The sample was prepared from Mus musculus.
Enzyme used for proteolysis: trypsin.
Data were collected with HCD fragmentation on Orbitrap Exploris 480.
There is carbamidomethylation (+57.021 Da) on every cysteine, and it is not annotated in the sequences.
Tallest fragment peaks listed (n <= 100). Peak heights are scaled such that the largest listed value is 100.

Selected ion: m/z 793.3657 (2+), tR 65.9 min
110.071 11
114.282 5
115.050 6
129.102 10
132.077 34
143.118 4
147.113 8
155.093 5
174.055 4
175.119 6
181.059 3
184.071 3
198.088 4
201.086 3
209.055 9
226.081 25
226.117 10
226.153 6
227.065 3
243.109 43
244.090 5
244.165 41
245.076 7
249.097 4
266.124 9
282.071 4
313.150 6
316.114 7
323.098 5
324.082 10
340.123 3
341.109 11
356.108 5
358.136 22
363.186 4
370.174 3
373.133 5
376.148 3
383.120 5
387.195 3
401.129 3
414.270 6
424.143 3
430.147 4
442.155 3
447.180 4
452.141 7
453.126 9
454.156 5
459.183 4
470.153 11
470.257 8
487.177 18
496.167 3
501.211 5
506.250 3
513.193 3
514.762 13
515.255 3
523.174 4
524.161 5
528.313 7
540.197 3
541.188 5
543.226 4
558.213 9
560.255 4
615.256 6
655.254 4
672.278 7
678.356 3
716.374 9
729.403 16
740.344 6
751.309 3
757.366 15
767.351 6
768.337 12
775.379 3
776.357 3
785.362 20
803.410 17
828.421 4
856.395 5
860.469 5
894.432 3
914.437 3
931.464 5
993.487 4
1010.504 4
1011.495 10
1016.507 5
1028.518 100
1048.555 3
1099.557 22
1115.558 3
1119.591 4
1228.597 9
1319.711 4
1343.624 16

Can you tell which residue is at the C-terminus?
That is lysine (K).

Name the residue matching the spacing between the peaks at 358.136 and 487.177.
It works out to 129.041, which fits glutamate (E) (residue mass 129.043).

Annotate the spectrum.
{"129.102": "y1-H2O", "147.113": "y1", "201.086": "int EA", "226.081": "b2-NH3", "226.117": "int PQ", "226.153": "y2-H2O", "227.065": "int DE-H2O", "243.109": "b2", "244.165": "y2", "245.076": "int DE", "313.150": "int PQS", "316.114": "int DEA", "340.123": "b3-H2O", "341.109": "b3-NH3", "358.136": "b3", "370.174": "int PQSG", "373.133": "int QDE", "414.270": "y4", "459.183": "a4", "470.153": "b4-NH3", "487.177": "b4", "501.211": "int PQSGM", "506.250": "y10-NH3++", "514.762": "y10++", "528.313": "y5", "541.188": "b5-NH3", "558.213": "b5", "615.256": "int PQSGMN", "716.374": "y7", "803.410": "y8", "914.437": "y9-NH3", "931.464": "y9", "1010.504": "y10-H2O", "1011.495": "y10-NH3", "1028.518": "y10", "1099.557": "y11", "1228.597": "y12", "1343.624": "y13"}

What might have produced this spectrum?
1. NQDEAPQSGMNGLPK [99%]
Looks chimeric with: HQTVASTPLTSVTDK (2+), giving b2 266.124, y3 363.186, y8 860.469, y10 1048.555, y11 1119.591, y13 1319.711